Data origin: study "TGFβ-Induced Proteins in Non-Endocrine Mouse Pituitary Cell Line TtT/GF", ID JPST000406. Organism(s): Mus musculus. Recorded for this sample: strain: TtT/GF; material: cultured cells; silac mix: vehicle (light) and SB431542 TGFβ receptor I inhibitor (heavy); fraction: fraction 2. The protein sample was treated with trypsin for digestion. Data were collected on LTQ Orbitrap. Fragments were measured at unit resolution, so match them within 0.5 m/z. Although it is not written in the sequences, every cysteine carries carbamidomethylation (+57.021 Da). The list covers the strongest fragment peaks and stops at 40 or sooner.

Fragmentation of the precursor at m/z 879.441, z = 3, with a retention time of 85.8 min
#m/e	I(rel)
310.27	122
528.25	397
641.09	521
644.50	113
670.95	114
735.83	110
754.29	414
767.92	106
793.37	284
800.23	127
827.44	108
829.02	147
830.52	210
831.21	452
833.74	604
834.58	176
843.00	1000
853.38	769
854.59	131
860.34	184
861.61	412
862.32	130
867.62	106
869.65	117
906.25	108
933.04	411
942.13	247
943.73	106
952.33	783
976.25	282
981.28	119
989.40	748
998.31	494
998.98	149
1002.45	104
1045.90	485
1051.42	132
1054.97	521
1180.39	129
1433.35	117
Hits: {"IYSHDGTDSPPDANDVVVILNNFK[Label:13C(6)]": "strong, 90%"}
Monoisotopic mass: 2635.2861 Da
Share of listed intensity explained: 75%
Backbone bonds with an ion: 9 of 23
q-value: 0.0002
Protein match: UDP-glucose:glycoprotein glucosyltransferase 1 (Uggt1, Q6P5E4)
Observed mass: 2635.301 Da
Fragment assignments:
843.00  b(16)^2+
952.33  y(8)
853.38  y(7)
989.40  b(19)-H2O^2+
833.74  b(16)-H2O^2+
641.09  y(5)
1054.97  b(20)^2+
998.31  b(19)^2+
1045.90  b(20)-H2O^2+
831.21  y(15)^2+
754.29  y(6)
933.04  b(18)-H2O^2+
528.25  y(4)
793.37  b(15)^2+
976.25  b(9)
942.13  b(18)^2+
1051.42  y(9)
1180.39  y(22)^2+
735.83  b(14)^2+
1002.45  y(19)-NH3^2+ or y(19)-H2O^2+